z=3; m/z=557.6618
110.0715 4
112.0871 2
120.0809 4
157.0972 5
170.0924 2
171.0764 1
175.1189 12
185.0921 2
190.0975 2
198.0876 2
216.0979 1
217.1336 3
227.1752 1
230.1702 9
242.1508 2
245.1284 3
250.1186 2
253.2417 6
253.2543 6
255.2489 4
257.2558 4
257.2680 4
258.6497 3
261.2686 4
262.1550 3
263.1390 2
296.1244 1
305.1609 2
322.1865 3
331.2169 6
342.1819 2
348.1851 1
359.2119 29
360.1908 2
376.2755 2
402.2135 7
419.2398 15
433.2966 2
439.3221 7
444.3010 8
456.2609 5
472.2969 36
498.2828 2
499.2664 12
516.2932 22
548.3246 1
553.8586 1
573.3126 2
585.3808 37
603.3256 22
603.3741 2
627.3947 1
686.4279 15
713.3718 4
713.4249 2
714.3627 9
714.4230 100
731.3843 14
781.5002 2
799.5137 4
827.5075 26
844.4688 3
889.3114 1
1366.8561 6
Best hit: (tmt)-EILELLQSPPFR - 99%
Calculated monoisotopic mass: 1669.9606 Da
Bonds covered: 11 of 11
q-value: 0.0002
Protein: Regulatory particle non-ATPase (KIW84_070623, A0A9D4ZTU3)
Location: 238-249
Species: Pisum sativum
Measured neutral mass: 1669.964 Da
Annotation:
y1 175.1189
y2 322.1865
y3 419.2398
y4 516.2932
y4(2+) 258.6497
y5 603.3256
y6 731.3843
y7 844.4688
b1 359.2119
b2 472.2969
b3 585.3808
b4 714.4230
b5 827.5075
y2-NH3 305.1609
y3-NH3 402.2135
y4-H2O 498.2828
y4-NH3 499.2664
y6-H2O 713.3718
y6-NH3 714.3627
a1 331.2169
a2 444.3010
a4 686.4279
a5 799.5137
SP-CO internal 157.0972
SP internal 185.0921
QS-H2O internal 198.0876
QS internal 216.0979
PF-CO internal 217.1336
IL internal 227.1752
LQ internal 242.1508
PF internal 245.1284
PPF internal 342.1819
imm. R-NH3 112.0871
imm. F 120.0809
tag ion 230.1702

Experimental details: Sample species: Lathyrus oleraceus subsp. oleraceus. Proteolysis was carried out with trypsin. Note that the instrument was Q Exactive.